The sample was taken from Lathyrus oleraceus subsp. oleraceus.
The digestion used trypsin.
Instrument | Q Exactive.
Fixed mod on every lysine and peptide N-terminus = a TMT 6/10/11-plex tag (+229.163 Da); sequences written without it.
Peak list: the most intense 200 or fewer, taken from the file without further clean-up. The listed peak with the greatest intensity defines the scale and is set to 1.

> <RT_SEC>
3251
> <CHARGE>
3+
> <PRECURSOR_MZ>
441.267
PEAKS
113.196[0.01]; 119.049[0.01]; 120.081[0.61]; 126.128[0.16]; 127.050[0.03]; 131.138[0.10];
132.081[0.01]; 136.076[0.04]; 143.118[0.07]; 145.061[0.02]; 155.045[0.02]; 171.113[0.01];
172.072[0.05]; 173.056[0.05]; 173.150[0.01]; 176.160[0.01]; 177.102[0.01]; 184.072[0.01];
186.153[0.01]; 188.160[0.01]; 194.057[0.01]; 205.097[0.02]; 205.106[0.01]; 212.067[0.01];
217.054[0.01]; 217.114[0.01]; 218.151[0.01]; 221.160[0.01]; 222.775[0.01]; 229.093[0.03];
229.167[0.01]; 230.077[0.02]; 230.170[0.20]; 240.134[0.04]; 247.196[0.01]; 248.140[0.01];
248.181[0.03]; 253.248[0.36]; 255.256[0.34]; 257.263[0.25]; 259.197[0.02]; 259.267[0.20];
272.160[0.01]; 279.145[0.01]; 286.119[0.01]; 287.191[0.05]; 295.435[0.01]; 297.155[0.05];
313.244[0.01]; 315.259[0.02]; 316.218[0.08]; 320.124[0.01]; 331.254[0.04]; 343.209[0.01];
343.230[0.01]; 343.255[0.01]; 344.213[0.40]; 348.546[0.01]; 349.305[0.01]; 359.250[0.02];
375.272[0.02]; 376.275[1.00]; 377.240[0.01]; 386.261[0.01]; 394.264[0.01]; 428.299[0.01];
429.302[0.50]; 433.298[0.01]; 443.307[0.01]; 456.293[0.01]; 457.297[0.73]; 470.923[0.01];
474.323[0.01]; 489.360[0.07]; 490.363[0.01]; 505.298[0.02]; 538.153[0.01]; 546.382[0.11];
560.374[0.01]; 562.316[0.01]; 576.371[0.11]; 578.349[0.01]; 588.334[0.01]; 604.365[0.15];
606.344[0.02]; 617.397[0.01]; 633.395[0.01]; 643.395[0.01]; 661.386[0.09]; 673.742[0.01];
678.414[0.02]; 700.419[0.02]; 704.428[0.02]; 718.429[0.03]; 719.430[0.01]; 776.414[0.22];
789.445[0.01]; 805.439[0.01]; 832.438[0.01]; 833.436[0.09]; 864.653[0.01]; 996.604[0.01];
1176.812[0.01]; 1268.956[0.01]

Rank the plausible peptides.
GGLFGDGIK - very strong, 98%

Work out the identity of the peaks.
120.081: immonium F | 126.128: reporter ion | 131.138: reporter ion | 143.118: int. GL-CO | 145.061: int. GD-CO | 171.113: int. GL | 173.056: int. GD | 177.102: int. FG-CO | 205.097: int. FG | 230.077: int. GDG | 230.170: whole tag | 259.197: a1 | 287.191: b1 | 316.218: a2 | 320.124: int. FGD | 344.213: b2 | 359.250: y1-NH3 | 376.275: y1 | 429.302: a3 | 457.297: b3 | 489.360: y2 | 490.363: y2 M+1 | 546.382: y3 | 576.371: a4 | 604.365: b4 | 633.395: a5 | 643.395: y4-H2O | 661.386: b5 | 700.419: y5-H2O | 718.429: y5 | 719.430: y5 M+1 | 776.414: b6 | 805.439: a7 | 833.436: b7

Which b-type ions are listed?
b1, b2, b3, b4, b5, b6 and b7.

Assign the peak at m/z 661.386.
The peak at m/z 661.386 is assigned to b5, which represents the first 5 residues (GGLFG), charge 1+.